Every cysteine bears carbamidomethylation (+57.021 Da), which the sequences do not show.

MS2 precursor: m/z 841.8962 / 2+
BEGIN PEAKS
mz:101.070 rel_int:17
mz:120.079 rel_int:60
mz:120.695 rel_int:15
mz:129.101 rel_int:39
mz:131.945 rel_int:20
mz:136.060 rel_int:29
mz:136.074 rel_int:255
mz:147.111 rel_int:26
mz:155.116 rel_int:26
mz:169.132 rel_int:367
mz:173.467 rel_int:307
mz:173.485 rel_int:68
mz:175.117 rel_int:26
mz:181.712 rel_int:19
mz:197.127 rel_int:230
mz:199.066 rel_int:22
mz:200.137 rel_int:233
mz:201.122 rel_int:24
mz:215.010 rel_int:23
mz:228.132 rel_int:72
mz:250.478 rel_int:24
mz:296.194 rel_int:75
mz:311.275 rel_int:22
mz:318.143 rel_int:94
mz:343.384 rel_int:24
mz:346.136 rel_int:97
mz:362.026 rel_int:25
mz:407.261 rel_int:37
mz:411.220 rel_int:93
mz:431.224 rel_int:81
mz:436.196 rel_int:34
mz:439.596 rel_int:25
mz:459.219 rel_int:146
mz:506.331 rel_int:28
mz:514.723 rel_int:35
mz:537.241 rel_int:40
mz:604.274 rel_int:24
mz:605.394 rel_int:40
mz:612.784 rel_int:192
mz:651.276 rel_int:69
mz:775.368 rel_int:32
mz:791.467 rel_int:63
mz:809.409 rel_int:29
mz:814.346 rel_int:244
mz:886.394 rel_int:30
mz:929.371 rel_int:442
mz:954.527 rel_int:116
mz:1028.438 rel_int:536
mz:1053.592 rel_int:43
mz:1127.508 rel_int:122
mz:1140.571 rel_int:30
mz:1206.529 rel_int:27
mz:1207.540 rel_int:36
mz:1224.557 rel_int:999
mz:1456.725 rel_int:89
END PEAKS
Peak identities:
y1 +R	175.117
y3 +CT	436.196
y4 +T	537.241
y5 +N	651.276
y6 +Y	814.346
y7 +D	929.371
y8 +V	1028.438
y8 2+	514.723
y9 +V	1127.508
y10 +P	1224.557
y10 2+	612.784
b3 +(-17.03)-QAY	346.136
b4 +L	459.219
y10-NH3	1207.540
y10-NH3 2+	604.274
a3	318.143
a4	431.224
int. PV-CO	169.132
int. PV	197.127
int. PVV	296.194
int. PVVD	411.220
immonium Q	101.070
immonium Y	136.074
Likeliest peptide: (-17.03)-QAYLPVVDYNTCTR
Certainty: confident, 99%
Competing matches: none close
Calculated mass: 1681.7770 Da
Mass error: +0.5 ppm
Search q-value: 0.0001

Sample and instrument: Origin (species): Labeo rohita. The sample: material: intestine tissue; treatment: vehicle (PBS injection); time: 48 hours post infection. For digestion, trypsin was used. Run on Orbitrap Fusion, fragmented with HCD.